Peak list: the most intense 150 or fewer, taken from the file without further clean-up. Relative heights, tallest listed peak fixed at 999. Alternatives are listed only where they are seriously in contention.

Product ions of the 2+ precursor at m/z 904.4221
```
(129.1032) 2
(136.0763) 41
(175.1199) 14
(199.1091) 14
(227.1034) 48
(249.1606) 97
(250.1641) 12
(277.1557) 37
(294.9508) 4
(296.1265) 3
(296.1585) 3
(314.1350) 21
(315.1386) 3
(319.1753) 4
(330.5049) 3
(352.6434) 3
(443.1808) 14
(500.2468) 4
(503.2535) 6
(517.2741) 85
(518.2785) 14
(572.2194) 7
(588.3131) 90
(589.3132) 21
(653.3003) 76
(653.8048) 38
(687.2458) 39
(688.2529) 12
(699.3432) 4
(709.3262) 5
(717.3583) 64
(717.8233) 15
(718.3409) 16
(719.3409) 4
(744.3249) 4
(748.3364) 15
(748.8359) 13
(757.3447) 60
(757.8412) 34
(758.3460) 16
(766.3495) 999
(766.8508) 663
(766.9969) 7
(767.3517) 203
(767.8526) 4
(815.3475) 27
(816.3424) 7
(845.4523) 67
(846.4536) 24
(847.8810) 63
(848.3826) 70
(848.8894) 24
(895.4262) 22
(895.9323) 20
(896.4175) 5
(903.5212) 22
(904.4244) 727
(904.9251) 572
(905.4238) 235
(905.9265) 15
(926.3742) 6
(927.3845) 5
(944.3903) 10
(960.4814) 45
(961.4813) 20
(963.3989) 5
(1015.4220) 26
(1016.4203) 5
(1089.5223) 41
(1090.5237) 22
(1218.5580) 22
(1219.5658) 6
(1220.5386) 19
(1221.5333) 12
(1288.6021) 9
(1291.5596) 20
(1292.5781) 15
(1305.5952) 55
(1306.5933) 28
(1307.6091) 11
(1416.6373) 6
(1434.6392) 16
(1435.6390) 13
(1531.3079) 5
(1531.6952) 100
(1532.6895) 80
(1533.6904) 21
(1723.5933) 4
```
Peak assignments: 136.0763 immonium Y | 175.1199 y1 | 199.1091 internal-PT | 227.1034 internal-PE | 249.1606 a2 | 250.1641 a2+i | 277.1557 b2 | 296.1265 internal-PES-H2O | 314.1350 internal-PES | 315.1386 internal-PES+i | 319.1753 y3 | 443.1808 internal-PESE | 500.2468 y5-NH3 | 503.2535 b4 | 517.2741 y5 | 518.2785 y5+i | 572.2194 internal-PESEE | 588.3131 y6 | 589.3132 y6+i | 653.3003 y12(2+) | 653.8048 y12(2+)+i | 687.2458 internal-PESEED | 688.2529 internal-PESEED+i | 699.3432 y7-H2O | 717.3583 y7 | 717.8233 y13(2+) | 757.3447 y14-H2O(2+) | 757.8412 y14-H2O(2+)+i | 758.3460 y14-H2O(2+)+2i | 766.3495 y14(2+) | 766.8508 y14(2+)+i | 767.3517 y14(2+)+2i | 767.8526 y14(2+)+3i | 845.4523 y8 | 846.4536 y8+i | 847.8810 y15(2+) | 848.3826 y15(2+)+i | 848.8894 y15(2+)+2i | 895.4262 p-H2O(2+) | 895.9323 p-H2O(2+)+i | 904.4244 p(2+) | 904.9251 p(2+)+i | 905.4238 p(2+)+2i | 905.9265 p(2+)+3i | 960.4814 y9 | 961.4813 y9+i | 963.3989 b8 | 1089.5223 y10 | 1090.5237 y10+i | 1218.5580 y11 | 1219.5658 y11+i | 1220.5386 b10 | 1221.5333 b10+i | 1291.5596 b11 | 1305.5952 y12 | 1306.5933 y12+i | 1416.6373 y13-H2O | 1434.6392 y13 | 1435.6390 y13+i | 1531.6952 y14 | 1532.6895 y14+i | 1533.6904 y14+2i
Possible sequences:
* LYPESEEDKEAPTGSR - 0.99
Chemical formula: C76H118N20O31 | Monoisotopic mass: 1806.8272 Da | Error: +1.4 ppm | Intensity explained: 96% | Neutral mass: 1806.830 Da

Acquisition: Source species: Homo sapiens. Proteolytic enzyme: trypsin. Fragmentation technique: HCD.